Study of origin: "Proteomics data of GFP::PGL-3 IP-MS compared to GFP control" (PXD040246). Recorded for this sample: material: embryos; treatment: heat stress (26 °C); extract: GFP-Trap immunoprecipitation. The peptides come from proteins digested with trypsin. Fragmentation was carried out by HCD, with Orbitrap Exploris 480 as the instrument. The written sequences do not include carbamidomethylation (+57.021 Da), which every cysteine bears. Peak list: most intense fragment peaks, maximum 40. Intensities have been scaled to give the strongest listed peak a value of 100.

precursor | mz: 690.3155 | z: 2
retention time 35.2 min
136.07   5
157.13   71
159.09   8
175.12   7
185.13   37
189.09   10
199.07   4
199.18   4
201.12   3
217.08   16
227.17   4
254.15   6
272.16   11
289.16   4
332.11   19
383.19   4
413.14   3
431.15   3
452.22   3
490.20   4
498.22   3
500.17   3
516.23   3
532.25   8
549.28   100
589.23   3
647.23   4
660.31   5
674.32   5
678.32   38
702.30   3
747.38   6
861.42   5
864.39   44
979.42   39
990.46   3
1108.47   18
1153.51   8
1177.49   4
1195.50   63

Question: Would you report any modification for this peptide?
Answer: No, none.

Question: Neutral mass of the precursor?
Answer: Applying (m/z − 1.00728) × 2 yields 1378.616 Da.

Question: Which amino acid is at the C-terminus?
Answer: Residue: arginine (R).

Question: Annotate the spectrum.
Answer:
  175.12 y1
  289.16 y2
  452.22 y3
  549.28 y4
  678.32 y5
  864.39 y6
  979.42 y7
  1108.47 y8
  1195.50 y9
  185.13 b2
  272.16 b3
  516.23 b5
  702.30 b6
  532.25 y4-17
  660.31 y5-18
  1177.49 y9-18
  254.15 b3-18
  383.19 b4-18
  498.22 b5-18
  157.13 a2
  189.09 internal SE-28
  199.07 internal SE-18
  201.12 internal LS
  217.08 internal SE
  332.11 internal SED
  413.14 internal EDW-18
  431.15 internal EDW
  136.07 imm. Y
  159.09 imm. W

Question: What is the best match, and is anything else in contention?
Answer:
1. ALSEDWEPYNR, almost certain, 99%

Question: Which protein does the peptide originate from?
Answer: DnaJ homolog subfamily C member 10 (dnj-27, Q9XWE1), residues 232 to 242.

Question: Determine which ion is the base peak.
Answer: Peak at m/z 549.28, assigned y4: the last 4 residues (PYNR), charge 1+.

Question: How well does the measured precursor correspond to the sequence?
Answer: Theoretical m/z 690.3149; mass error +0.8 ppm.

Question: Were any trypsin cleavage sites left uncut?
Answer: No missed sites.